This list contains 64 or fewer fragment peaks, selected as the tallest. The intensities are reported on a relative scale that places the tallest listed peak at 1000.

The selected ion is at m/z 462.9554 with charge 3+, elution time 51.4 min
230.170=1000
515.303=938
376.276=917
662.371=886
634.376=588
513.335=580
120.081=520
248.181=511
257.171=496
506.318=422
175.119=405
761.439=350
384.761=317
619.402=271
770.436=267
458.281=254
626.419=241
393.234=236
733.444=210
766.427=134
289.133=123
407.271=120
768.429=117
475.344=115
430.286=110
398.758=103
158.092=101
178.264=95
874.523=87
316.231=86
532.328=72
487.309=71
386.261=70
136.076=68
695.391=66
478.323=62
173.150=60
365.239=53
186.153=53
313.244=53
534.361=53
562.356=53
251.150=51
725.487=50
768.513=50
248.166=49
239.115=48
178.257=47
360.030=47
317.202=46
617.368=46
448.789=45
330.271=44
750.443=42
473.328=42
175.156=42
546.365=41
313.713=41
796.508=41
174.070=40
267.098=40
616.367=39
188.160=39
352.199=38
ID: (tmt)-K(succ)GFVLHK(tmt) - 90%
Modified residues: a TMT 6/10/11-plex tag on the N-terminus, succinylation on K1 and a TMT 6/10/11-plex tag on K7 | Share of listed intensity explained: 60% | Cleavages seen: 6 of 6 | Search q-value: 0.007 | Precursor neutral mass: 1385.844 Da | Order not shown by the fragments: none
Peak identities: [(376.28, "y(1)+"), (513.34, "y(2)+"), (257.17, "y(2)++"), (626.42, "y(3)+"), (313.71, "y(3)++"), (725.49, "y(4)+"), (458.28, "b(1)+"), (515.30, "b(2)+"), (662.37, "b(3)+"), (761.44, "b(4)+"), (874.52, "b(5)+"), (430.29, "a(1)+"), (487.31, "a(2)+"), (634.38, "a(3)+"), (733.44, "a(4)+"), (251.15, "int LH"), (120.08, "immonium F"), (230.17, "intact tag")]

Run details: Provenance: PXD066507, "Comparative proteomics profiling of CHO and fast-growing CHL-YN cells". Derived from Cricetulus griseus. Conditions of this sample: tmt channels: CHO-K1-IgG cells, CHL-YN-IgG cells, lung tissue (triplicates); fraction: 12. Proteins were cut into peptides with trypsin. Setup: Orbitrap Fusion Lumos, HCD.